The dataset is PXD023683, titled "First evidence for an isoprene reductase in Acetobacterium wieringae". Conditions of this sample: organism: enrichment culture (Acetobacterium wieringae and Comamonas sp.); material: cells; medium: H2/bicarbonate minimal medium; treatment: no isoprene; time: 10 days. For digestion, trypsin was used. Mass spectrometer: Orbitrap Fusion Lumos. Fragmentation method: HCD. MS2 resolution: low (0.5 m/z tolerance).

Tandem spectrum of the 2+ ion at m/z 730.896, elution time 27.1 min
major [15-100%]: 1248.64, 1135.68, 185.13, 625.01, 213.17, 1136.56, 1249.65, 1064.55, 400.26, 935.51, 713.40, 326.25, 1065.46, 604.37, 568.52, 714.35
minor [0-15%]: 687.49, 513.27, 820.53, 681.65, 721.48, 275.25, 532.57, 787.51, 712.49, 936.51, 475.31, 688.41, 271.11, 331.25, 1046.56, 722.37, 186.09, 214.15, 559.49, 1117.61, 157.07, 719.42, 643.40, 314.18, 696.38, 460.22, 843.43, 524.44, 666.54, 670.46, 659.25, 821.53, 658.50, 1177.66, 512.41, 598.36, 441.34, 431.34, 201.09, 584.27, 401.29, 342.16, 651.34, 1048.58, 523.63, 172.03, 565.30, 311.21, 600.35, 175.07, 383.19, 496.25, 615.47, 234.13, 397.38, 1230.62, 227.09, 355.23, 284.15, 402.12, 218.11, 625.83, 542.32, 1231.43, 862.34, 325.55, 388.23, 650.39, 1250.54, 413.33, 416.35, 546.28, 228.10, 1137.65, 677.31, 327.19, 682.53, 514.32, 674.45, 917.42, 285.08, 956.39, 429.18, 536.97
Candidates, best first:
  VILAEDTDESIKK [confident]
Modified residues: none; Monoisotopic mass: 1459.7770 Da; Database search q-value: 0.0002; Precursor neutral mass: 1459.777 Da
Marked peaks:
y11: 1248.64
y10: 1135.68
a2: 185.13
y11 2+: 625.01
b2: 213.17
y10 isotope: 1136.56
y11 isotope: 1249.65
y9: 1064.55
y8: 935.51
b3: 326.25
y9 isotope: 1065.46
y5: 604.37
y10 2+: 568.52
y7: 820.53
y12 2+: 681.65
y2: 275.25
y8 isotope: 936.51
y4: 475.31
y9-H2O: 1046.56
y10-H2O 2+: 559.49
y10-H2O: 1117.61
y6: 719.42
y7 isotope: 821.53
b4: 397.38
y11-H2O: 1230.62
y11-H2O isotope: 1231.43
y3: 388.23
y8-H2O: 917.42